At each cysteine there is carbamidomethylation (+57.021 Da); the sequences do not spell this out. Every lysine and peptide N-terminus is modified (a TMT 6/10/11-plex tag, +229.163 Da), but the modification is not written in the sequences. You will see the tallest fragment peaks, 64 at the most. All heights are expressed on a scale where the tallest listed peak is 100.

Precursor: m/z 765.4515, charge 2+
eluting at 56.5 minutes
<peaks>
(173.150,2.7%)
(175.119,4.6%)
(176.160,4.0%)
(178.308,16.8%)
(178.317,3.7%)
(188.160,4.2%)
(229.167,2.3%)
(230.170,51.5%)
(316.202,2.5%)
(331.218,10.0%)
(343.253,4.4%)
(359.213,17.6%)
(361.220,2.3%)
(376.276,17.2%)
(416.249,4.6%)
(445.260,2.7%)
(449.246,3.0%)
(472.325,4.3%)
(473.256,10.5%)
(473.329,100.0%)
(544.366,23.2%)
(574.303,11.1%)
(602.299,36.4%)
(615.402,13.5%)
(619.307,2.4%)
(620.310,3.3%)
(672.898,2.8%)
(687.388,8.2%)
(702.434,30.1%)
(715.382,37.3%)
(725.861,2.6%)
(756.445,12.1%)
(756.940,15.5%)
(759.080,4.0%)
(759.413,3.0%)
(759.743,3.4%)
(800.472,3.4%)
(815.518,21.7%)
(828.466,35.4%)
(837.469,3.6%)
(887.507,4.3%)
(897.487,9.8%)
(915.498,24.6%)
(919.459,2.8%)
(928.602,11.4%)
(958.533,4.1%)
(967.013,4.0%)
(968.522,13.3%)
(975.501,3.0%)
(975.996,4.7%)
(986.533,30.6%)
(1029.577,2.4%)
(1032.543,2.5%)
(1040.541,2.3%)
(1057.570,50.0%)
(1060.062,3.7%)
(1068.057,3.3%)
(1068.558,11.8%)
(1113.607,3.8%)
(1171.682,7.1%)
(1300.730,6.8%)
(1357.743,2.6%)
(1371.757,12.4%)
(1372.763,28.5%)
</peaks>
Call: ENELLSAAPK (99%)
Monoisotopic mass: 1528.8867 Da | Intensity explained: 77% | Bonds covered: 9 of 9 | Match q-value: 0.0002 | Residues the ladder does not order: none
Explained peaks:
<peaks>
(173.150,2.7%) [?]
(175.119,4.6%) [?]
(176.160,4.0%) [?]
(178.308,16.8%) [?]
(178.317,3.7%) [?]
(188.160,4.2%) [?]
(229.167,2.3%) [?]
(230.170,51.5%) [intact tag]
(316.202,2.5%) [?]
(331.218,10.0%) [a1]
(343.253,4.4%) [?]
(359.213,17.6%) [b1]
(361.220,2.3%) [?]
(376.276,17.2%) [y1]
(416.249,4.6%) [?]
(445.260,2.7%) [a2]
(449.246,3.0%) [?]
(472.325,4.3%) [?]
(473.256,10.5%) [b2]
(473.329,100.0%) [y2]
(544.366,23.2%) [y3]
(574.303,11.1%) [a3]
(602.299,36.4%) [b3]
(615.402,13.5%) [y4]
(619.307,2.4%) [?]
(620.310,3.3%) [?]
(672.898,2.8%) [?]
(687.388,8.2%) [a4]
(702.434,30.1%) [y5]
(715.382,37.3%) [b4]
(725.861,2.6%) [?]
(756.445,12.1%) [precursor-H2O 2+]
(756.940,15.5%) [precursor-NH3 2+]
(759.080,4.0%) [?]
(759.413,3.0%) [?]
(759.743,3.4%) [?]
(800.472,3.4%) [a5]
(815.518,21.7%) [y6]
(828.466,35.4%) [b5]
(837.469,3.6%) [?]
(887.507,4.3%) [a6]
(897.487,9.8%) [b6-H2O]
(915.498,24.6%) [b6]
(919.459,2.8%) [?]
(928.602,11.4%) [y7]
(958.533,4.1%) [?]
(967.013,4.0%) [?]
(968.522,13.3%) [b7-H2O]
(975.501,3.0%) [?]
(975.996,4.7%) [?]
(986.533,30.6%) [b7]
(1029.577,2.4%) [a8]
(1032.543,2.5%) [?]
(1040.541,2.3%) [b8-NH3]
(1057.570,50.0%) [b8]
(1060.062,3.7%) [?]
(1068.057,3.3%) [?]
(1068.558,11.8%) [?]
(1113.607,3.8%) [?]
(1171.682,7.1%) [y9]
(1300.730,6.8%) [?]
(1357.743,2.6%) [?]
(1371.757,12.4%) [?]
(1372.763,28.5%) [?]
</peaks>

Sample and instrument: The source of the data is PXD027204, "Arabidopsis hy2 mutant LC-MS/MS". Derived from Arabidopsis thaliana. The peptides result from digestion with trypsin. These are HCD spectra acquired on Orbitrap Fusion Lumos.